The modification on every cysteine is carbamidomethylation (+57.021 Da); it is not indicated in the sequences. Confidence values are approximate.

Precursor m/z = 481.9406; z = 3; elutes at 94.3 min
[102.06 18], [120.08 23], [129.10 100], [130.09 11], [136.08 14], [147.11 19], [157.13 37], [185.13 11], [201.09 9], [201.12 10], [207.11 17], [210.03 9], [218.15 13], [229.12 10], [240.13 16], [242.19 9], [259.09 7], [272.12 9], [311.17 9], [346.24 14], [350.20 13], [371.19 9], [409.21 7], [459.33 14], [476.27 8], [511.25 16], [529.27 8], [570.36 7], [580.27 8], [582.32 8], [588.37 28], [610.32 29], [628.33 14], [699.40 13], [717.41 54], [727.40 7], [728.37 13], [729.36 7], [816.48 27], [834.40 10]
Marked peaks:
* 147.11 = y1 +K
* 218.15 = y2 +A
* 346.24 = y3 +K
* 459.33 = y4 +I
* 588.37 = y5 +E
* 717.41 = y6 +E
* 816.48 = y7 +V
* 529.27 = b5
* 628.33 = b6 +V
* 727.40 = b7 +V
* 129.10 = y1-H2O
* 130.09 = y1-NH3
* 201.12 = y2-NH3
* 570.36 = y5-H2O
* 699.40 = y6-H2O
* 350.20 = y6-H2O^2
* 240.13 = b2-H2O
* 311.17 = b3-H2O
* 511.25 = b5-H2O
* 610.32 = b6-H2O
* 102.06 = a1
* 476.27 = precursor-NH3^3
* 201.09 = internal AE
* 229.12 = internal VE
* 242.19 = internal IK
* 259.09 = internal EE
* 272.12 = internal AEA
* 371.19 = internal AEAV
Proposed peptide: EKAEAVVEEIKAK (0.99)
Chemical formula: C63H110N16O22
Backbone bonds with an ion: 8 of 12
Protein match: 3-oxoacyl-[acyl-carrier-protein] reductase FabG (fabG, P0A0H9)
Location: 40-52
Organism: Staphylococcus aureus
Stretches of unproven order: E1-A5

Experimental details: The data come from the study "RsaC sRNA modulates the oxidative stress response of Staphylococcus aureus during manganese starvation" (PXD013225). Material from Staphylococcus aureus was analysed. Peptides were generated by digestion with trypsin.